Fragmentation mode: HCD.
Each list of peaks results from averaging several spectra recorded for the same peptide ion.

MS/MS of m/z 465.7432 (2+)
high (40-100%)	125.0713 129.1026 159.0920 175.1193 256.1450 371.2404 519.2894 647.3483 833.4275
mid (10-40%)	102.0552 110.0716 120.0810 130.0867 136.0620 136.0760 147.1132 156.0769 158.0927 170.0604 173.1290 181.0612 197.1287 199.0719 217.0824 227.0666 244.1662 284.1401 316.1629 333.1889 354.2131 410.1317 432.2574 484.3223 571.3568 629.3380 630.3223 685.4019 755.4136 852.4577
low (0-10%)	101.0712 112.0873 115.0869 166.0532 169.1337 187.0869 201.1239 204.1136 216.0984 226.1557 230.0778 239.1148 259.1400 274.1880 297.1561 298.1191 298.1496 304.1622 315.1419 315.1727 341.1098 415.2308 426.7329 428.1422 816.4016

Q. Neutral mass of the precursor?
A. 929.472 Da, which is the difference m/z − 1.00728 multiplied by 2.

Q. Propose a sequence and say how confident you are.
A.
#1 PWQSVGTR (confidence 99%)

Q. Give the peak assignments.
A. {"101.0712": "immonium Q", "112.0873": "immonium R-NH3", "158.0927": "y1-NH3", "159.0920": "immonium W", "175.1193": "y1", "216.0984": "int QS", "256.1450": "a2", "259.1400": "y2-NH3", "284.1401": "b2", "315.1419": "int WQ", "315.1727": "y3-H2O", "316.1629": "y3-NH3", "333.1889": "y3", "415.2308": "y4-NH3", "432.2574": "y4", "519.2894": "y5", "629.3380": "y6-H2O", "630.3223": "y6-NH3", "647.3483": "y6", "816.4016": "y7-NH3", "833.4275": "y7"}

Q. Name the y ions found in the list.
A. y1, y3, y4, y5, y6 and y7.